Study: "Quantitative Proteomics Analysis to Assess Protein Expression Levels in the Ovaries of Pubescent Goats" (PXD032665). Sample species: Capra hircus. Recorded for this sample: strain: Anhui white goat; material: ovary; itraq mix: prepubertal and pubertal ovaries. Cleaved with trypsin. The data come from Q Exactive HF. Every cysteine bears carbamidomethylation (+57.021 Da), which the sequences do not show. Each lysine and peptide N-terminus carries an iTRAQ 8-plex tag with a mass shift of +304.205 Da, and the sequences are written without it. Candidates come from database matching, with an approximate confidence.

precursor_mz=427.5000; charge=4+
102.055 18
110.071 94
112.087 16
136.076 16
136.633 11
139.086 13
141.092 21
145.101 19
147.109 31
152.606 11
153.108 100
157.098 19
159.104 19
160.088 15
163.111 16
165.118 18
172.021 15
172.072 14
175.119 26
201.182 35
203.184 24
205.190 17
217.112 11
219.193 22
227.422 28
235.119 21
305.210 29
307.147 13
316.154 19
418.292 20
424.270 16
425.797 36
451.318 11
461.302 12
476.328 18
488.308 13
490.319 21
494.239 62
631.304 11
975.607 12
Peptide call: LKEPHTMSR
Confidence in the match: 0.98
Calculated mass: 1705.9759 Da
Backbone bonds with an ion: 6 of 8
Source protein: SMG8 nonsense mediated mRNA decay factor (SMG8, A0A452G3E3)
Residues whose order the peaks leave open: T6-S8
Peak identities: 102.055 E immonium; 110.071 H immonium; 112.087 R-NH3 immonium; 175.119 y1; 307.147 y5-H2O++; 316.154 y5++; 418.292 b1; 425.797 b2++; 490.319 b3++; 494.239 y4; 631.304 y5